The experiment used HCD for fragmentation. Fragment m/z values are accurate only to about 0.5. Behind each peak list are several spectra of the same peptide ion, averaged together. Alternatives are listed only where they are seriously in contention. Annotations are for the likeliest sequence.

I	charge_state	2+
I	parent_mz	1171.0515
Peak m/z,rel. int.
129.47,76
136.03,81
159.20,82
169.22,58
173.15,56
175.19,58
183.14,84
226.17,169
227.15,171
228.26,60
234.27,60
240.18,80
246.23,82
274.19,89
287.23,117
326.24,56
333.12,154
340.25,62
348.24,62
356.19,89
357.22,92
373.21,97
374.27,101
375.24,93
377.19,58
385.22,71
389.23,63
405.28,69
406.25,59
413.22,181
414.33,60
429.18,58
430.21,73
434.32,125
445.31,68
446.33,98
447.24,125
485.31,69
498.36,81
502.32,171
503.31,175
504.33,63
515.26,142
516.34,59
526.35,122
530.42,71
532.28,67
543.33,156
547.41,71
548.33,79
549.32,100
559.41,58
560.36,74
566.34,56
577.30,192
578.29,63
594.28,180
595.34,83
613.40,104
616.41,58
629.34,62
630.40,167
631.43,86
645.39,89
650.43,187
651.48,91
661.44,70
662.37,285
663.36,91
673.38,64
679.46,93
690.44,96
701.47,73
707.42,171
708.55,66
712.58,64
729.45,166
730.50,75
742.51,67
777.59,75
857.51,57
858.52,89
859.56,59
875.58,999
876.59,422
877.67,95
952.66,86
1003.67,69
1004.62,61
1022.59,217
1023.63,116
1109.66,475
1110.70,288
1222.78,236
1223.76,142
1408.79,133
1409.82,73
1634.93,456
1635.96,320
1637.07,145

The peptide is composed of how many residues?
Residue count: 19.

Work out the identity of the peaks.
y3 +QVK 374.27, y4 +E 503.31, y5 +F 650.43, y7 +PQ 875.58, y8 +F 1022.59, y9 +S 1109.66, y10 +I 1222.78, y11 +W 1408.79, y13 +PE 1634.93, b2 +LC[+57.0215] 274.19, b4 +GD 446.33, b5 +N 560.36, b6 +F 707.42, y3-NH3 357.22, y4-H2O 485.31, y7-H2O 857.51, y7-NH3 858.52, b4-NH3 429.18, b5-NH3 543.33, b6-NH3 690.44, a5 532.28, a6 679.46, y2 or a2 246.23, imm. W 159.20, y4 M+1 504.33, y5 M+1 651.48, b6 M+1 708.55, y7-NH3 M+1 859.56, y7 M+1 876.59, y8 M+1 1023.63, y9 M+1 1110.70, y10 M+1 1223.76, y11 M+1 1409.82, y13 M+1 1635.96

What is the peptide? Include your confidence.
1. LC[+57.0215]GDNFPEWISFPQFEQVK: 99%

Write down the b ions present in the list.
b2, b4, b5 and b6.

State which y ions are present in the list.
y3, y4, y5, y7, y8, y9, y10, y11 and y13.

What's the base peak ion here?
For m/z 875.58, the assignment is y7: the last 7 residues (PQFEQVK), charge 1+.